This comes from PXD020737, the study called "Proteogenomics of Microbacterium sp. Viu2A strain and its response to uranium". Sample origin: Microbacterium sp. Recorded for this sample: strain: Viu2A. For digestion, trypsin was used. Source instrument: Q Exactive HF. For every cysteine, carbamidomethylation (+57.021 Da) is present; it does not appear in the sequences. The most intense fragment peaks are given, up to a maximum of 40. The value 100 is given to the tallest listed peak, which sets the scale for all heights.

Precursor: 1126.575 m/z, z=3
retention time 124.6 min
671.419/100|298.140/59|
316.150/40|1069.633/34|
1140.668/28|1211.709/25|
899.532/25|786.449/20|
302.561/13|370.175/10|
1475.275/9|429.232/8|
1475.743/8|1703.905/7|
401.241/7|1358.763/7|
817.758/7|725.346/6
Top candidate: VSELPSGQGLNAATGEYVDMFAAGIIDPAKVTR - very likely
Chemical formula: C148H237N39O49S
Calculated monoisotopic mass: 3376.6973 Da
Share of listed intensity explained: 87%
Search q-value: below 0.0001
Measured neutral mass: 3376.703 Da
Residues the ladder does not order: V1-E3, P5-Y17, V18-M20, G24-I25, P28-R33
Peak assignments:
* 671.42 = y6
* 786.45 = y7
* 899.53 = y8
* 1069.63 = y10
* 1140.67 = y11
* 1211.71 = y12
* 1358.76 = y13
* 1703.91 = y16
* 316.15 = b3
* 429.23 = b4
* 298.14 = b3-H2O
* 401.24 = a4